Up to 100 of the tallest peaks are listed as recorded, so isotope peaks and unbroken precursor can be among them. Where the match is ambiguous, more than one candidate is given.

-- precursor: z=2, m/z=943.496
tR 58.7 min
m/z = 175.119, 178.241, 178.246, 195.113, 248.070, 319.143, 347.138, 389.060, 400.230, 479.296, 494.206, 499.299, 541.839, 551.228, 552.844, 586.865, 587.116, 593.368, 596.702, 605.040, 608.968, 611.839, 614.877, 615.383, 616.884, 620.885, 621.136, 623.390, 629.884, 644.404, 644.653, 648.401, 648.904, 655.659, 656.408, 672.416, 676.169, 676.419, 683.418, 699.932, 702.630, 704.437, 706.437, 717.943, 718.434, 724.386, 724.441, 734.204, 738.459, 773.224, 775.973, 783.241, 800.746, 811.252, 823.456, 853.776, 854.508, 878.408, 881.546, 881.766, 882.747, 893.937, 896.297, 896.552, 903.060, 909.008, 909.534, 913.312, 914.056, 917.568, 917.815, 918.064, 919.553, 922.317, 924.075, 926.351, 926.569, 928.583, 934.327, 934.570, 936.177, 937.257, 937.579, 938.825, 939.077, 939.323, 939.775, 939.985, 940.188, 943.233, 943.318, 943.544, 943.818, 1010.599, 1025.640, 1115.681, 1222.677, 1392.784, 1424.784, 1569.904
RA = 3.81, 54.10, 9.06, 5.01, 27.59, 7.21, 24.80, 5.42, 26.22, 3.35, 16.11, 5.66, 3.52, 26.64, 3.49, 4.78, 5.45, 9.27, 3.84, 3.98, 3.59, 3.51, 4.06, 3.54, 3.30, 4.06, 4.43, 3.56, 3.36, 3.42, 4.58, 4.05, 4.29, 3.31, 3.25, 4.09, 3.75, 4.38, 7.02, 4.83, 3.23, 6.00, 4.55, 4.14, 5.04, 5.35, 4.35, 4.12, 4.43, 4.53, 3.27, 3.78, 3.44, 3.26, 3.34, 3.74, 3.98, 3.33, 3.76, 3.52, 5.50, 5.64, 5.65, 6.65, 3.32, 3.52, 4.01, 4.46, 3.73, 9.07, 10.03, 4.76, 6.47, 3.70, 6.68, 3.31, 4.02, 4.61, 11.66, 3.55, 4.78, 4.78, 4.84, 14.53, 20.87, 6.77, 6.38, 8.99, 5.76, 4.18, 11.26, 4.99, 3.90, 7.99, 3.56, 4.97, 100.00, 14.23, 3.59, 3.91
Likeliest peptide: [+43.0058]-GM[+15.9949]VFGIPDGVLELVPQR - highly likely
PTMs: carbamylation on the N-terminus and oxidation on M2; From protein: Basement membrane-specific heparan sulfate proteoglycan core protein (HSPG2, P98160); Protein positions: 486-502; Order not fixed by the main ion series: G1-M2, P7-D8, G9-V10, L11-L13, P15-Q16
Fragment ions: 175.119: y1, 248.070: b2, 319.143: a3, 347.138: b3, 400.230: y3, 494.206: b4, 499.299: y4, 551.228: b5, 611.839: y11 2+, 854.508: y7, 1010.599: y9, 1222.677: y11, 1392.784: y13

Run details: Sample organism: Homo sapiens. Recorded for this sample: material: post mortem brain cortex. The digest was prepared with trypsin. Acquired on Orbitrap Fusion Lumos with HCD.